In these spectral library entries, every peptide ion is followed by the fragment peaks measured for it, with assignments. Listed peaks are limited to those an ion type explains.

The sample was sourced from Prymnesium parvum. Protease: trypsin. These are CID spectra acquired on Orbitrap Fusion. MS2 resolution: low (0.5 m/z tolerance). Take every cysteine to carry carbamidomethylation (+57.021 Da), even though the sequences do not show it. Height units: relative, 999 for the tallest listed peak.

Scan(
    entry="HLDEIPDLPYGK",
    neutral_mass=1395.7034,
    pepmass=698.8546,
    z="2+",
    peak_list=[(689.88, 999, "parent-H2O++"), (1146.60, 420, "y(10)"), (789.45, 418, "y(7)"), (820.46, 417, "b(7)"), (577.43, 357, "y(5)"), (608.32, 346, "b(5)"), (251.15, 242, "b(2)"), (495.32, 171, "b(4)"), (933.46, 151, "b(8)"), (395.27, 129, "y(7)++"), (559.30, 110, "y(5)-H2O"), (625.94, 109, "b(11)++"), (1031.64, 108, "y(9)"), (464.28, 107, "y(4)"), (223.17, 88, "a(2)"), (446.23, 70, "y(4)-H2O")]
)
P(correct): 99%

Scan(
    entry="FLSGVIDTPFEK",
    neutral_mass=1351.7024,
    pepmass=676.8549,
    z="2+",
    peak_list=[(849.46, 999, "y(7)"), (1092.60, 827, "y(10)"), (504.32, 549, "b(5)"), (667.88, 541, "parent-H2O++"), (736.41, 475, "y(6)"), (520.31, 332, "y(4)"), (617.31, 249, "b(6)"), (233.14, 208, "a(2)"), (621.36, 193, "y(5)"), (261.11, 191, "b(2)"), (476.17, 139, "a(5)"), (546.70, 125, "y(10)++"), (948.46, 118, "y(8)"), (833.36, 102, "b(8)"), (815.51, 99, "b(8)-H2O"), (486.25, 91, "b(5)-H2O"), (589.39, 87, "a(6)"), (1005.34, 83, "y(9)"), (831.47, 71, "y(7)-H2O"), (732.36, 66, "b(7)"), (1206.64, 53, "b(11)"), (320.28, 29, "a(3)"), (423.18, 27, "y(3)")]
)
P(correct): 99%

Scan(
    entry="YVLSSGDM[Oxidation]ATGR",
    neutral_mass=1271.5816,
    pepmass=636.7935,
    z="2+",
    peak_list=[(1010.48, 999, "y(10)"), (627.80, 860, "parent-H2O++"), (235.19, 688, "a(2)"), (897.43, 576, "y(9)"), (263.08, 542, "b(2)"), (723.34, 432, "y(7)"), (505.66, 362, "y(10)++"), (333.15, 267, "y(3)"), (810.46, 215, "y(8)"), (376.12, 181, "b(3)"), (869.33, 128, "b(8)"), (522.25, 98, "a(5)"), (445.28, 90, "b(4)-H2O")]
)
P(correct): 99%